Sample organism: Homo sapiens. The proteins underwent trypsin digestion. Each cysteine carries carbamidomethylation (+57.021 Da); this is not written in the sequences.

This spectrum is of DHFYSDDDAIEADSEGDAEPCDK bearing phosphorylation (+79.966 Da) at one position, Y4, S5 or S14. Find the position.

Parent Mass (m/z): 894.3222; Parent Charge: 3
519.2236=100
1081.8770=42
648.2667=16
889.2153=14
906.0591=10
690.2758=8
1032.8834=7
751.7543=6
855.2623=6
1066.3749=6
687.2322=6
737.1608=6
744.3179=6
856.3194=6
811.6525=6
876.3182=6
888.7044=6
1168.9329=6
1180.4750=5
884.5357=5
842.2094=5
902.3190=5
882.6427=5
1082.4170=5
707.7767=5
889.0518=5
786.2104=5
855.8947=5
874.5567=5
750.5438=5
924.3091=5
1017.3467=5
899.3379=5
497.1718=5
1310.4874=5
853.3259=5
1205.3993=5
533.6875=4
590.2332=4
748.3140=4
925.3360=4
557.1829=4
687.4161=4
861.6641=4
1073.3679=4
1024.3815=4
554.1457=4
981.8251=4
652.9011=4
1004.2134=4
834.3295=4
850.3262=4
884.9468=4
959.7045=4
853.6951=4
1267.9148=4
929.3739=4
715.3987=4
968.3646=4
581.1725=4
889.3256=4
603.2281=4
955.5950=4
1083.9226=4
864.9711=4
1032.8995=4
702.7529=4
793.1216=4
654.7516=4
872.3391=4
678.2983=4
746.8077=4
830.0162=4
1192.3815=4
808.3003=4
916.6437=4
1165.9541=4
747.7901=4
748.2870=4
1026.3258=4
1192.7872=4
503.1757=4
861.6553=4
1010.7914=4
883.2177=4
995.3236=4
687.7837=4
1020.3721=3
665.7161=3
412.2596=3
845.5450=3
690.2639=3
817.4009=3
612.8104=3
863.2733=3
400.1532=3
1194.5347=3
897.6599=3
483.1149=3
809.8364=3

Ion(s) b12++ at 690.2758, y13++ at 751.7543 and b9+ at 1066.3749: match for S14, no match for S5. On the basis of b12++ at 690.2758, y13++ at 751.7543 and b9+ at 1066.3749, the site that fits is S14, not Y4. The site is S14, that is, DHFYSDDDAIEADS[Phospho]EGDAEPCDK.

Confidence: 0.99
Ions assigned:
483.1149 internal EADS[Phospho]
519.2236 y4+
533.6875 b9++
590.2332 b10++
648.2667 y5+
654.7516 b11++
687.2322 y12++
690.2758 b12++
702.7529 y13-H3PO4++
747.7901 b13++
748.2870 b13++ isotope
751.7543 y13++
808.3003 y14++
834.3295 y7+
861.6641 p-H3PO4+++
924.3091 b16++
968.3646 b18-H3PO4++
981.8251 b17++
995.3236 b8+
1017.3467 b18++
1032.8834 b19-H3PO4++
1066.3749 b9+
1081.8770 b19++
1165.9541 y21-H3PO4++
1267.9148 b22++